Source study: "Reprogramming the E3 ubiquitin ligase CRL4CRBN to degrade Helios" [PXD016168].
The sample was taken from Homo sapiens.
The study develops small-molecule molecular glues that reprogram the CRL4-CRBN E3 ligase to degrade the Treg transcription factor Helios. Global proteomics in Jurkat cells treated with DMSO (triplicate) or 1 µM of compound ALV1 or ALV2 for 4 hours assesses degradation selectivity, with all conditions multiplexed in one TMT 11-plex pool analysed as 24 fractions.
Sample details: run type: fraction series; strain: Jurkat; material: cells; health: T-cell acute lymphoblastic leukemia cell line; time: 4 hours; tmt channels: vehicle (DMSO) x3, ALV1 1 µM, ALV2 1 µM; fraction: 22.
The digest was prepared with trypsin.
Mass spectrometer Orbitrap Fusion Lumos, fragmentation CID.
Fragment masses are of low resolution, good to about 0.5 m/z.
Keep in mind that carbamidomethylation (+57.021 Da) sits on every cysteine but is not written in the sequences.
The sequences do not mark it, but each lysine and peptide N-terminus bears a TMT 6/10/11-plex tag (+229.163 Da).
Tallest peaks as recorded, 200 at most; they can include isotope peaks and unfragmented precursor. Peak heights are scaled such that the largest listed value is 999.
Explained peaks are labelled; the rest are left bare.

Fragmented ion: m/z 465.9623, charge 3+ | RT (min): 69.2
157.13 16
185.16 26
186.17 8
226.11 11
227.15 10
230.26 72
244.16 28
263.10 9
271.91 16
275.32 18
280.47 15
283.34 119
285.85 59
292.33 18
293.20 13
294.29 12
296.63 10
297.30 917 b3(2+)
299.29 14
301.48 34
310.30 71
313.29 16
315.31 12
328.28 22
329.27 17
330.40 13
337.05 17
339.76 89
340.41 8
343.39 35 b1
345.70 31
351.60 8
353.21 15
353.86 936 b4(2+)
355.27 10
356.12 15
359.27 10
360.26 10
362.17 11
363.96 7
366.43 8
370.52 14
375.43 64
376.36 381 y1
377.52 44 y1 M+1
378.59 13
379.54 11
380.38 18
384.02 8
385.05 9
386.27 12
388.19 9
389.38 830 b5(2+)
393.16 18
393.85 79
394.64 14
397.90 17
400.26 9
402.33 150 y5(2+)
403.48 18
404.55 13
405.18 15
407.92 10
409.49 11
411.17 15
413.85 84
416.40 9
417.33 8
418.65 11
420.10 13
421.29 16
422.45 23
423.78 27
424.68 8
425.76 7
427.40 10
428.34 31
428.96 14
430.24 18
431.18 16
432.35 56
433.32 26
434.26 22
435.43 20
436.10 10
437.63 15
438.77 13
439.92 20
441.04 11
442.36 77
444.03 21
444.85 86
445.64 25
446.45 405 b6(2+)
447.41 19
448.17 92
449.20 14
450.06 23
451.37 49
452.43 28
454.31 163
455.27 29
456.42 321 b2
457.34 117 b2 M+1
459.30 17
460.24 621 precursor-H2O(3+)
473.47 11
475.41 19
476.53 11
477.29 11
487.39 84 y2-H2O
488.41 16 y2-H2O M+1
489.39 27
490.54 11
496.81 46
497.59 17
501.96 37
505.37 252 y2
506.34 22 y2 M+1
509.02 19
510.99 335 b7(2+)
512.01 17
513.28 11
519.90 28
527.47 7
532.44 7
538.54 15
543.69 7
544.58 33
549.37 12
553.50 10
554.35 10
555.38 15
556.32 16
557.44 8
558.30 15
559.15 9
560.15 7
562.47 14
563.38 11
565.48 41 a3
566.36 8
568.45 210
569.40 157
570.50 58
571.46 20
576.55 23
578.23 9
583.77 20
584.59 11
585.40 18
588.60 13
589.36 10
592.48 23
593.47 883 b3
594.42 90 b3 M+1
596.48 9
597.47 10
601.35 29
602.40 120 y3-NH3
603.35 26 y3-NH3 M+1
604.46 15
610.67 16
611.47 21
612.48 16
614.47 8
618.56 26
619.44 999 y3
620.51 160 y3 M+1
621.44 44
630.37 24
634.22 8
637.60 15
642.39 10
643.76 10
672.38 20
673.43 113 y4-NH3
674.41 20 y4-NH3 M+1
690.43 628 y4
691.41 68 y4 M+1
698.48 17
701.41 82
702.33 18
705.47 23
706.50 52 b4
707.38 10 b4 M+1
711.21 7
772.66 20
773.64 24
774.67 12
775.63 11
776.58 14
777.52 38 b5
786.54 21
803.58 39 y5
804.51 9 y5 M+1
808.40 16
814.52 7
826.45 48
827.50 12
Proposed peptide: LLHLANEK
Match confidence: confident, 99%
Modifications: only the fixed ones; Calculated monoisotopic mass: 1394.8651 Da; Precursor error: -0.0 ppm; Bond coverage: 7 of 7; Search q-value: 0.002; From protein: Condensin complex subunit 2 (NCAPH, Q15003); Protein positions: 715-722; Organism: Homo sapiens; Stretches of unproven order: none